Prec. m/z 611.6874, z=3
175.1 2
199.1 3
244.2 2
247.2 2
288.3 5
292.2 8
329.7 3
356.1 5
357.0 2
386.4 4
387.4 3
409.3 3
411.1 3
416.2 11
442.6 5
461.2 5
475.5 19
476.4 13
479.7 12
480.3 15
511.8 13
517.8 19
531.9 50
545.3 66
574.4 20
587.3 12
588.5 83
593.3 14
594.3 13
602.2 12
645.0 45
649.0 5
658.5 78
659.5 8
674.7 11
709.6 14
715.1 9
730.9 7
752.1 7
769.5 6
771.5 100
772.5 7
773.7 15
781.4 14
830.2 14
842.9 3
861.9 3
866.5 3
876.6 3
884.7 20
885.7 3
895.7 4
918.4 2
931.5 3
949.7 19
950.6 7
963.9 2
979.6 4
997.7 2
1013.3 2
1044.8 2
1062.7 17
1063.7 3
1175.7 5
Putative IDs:
- YKLDKDSVILLEQIR (99%)
Modifications: none | Chemical formula: C83H141N21O25 | Monoisotopic mass: 1832.0407 Da | Mass error: -0.2 ppm | Protein's organism: Staphylococcus aureus | Order not shown by the fragments: Y1-K2, D4-K5, D6-V8
Peak labels:
175.1 2 y1
199.1 3 ?
244.2 2 ?
247.2 2 ?
288.3 5 y2
292.2 8 b2
329.7 3 y5²⁺
356.1 5 ?
357.0 2 ?
386.4 4 y6²⁺
387.4 3 ?
409.3 3 ?
411.1 3 ?
416.2 11 y3
442.6 5 ?
461.2 5 ?
475.5 19 b8²⁺
476.4 13 ?
479.7 12 ?
480.3 15 ?
511.8 13 ?
517.8 19 ?
531.9 50 b9²⁺
545.3 66 y4
574.4 20 ?
587.3 12 ?
588.5 83 b10²⁺
593.3 14 y10²⁺
594.3 13 ?
602.2 12 ?
645.0 45 b11²⁺
649.0 5 ?
658.5 78 y5
659.5 8 y5 M+1
674.7 11 ?
709.6 14 b12²⁺
715.1 9 y12²⁺
730.9 7 ?
752.1 7 ?
769.5 6 ?
771.5 100 y6
772.5 7 y6 M+1
773.7 15 b13²⁺
781.4 14 ?
830.2 14 b14²⁺
842.9 3 ?
861.9 3 ?
866.5 3 ?
876.6 3 ?
884.7 20 y7
885.7 3 y7 M+1
895.7 4 ?
918.4 2 ?
931.5 3 b8-H2O
949.7 19 b8
950.6 7 b8 M+1
963.9 2 ?
979.6 4 ?
997.7 2 ?
1013.3 2 ?
1044.8 2 ?
1062.7 17 b9
1063.7 3 b9 M+1
1175.7 5 b10

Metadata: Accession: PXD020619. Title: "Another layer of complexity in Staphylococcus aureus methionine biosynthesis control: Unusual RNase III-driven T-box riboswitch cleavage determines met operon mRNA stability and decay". Sample: Staphylococcus aureus subsp. aureus str. Newman. Recorded for this sample: strain: Newman; material: cells; medium: chemically defined medium without methionine; treatment: methionine addition after methionine deprivation; dose: 10 mM methionine. The peptides result from digestion with trypsin. Expect fragment mass errors of up to 0.5 m/z.